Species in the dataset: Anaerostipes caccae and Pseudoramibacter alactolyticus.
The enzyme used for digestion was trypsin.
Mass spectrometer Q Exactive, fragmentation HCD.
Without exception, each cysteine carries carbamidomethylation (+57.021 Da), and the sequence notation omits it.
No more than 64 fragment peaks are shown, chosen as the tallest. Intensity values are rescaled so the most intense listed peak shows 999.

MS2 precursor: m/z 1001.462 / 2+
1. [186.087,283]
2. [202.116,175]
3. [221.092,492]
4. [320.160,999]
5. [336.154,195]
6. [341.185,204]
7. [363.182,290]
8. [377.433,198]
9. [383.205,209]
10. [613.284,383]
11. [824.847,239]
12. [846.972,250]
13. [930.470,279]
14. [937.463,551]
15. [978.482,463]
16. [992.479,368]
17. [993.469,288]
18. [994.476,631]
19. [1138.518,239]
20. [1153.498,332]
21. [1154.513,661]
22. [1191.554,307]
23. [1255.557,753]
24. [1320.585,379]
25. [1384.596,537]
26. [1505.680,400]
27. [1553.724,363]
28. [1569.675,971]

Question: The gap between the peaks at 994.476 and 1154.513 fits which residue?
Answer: The observed gap, 160.037, agrees with the residue mass of cysteine (C) with carbamidomethylation, 160.031.

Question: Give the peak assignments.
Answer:
ion	m/z
y(9)	937.463
y(10)	994.476
y(11)	1154.513
y(12)	1255.557
y(13)	1384.596
y(15)	1569.675
b(2)	221.092
b(3)	320.160
y(12)-CH4SO	1191.554
y(15)-CH4SO	1505.680
GQ internal	186.087

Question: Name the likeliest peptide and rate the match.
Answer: YGVLGQETCGPGGIAYGM(ox)R
Confidence: high

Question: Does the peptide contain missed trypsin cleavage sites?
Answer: Zero.

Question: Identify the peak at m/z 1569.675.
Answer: m/z 1569.675 is labelled y(15), which refers to the last 15 residues (GQETCGPGGIAYGMR), charge 1+.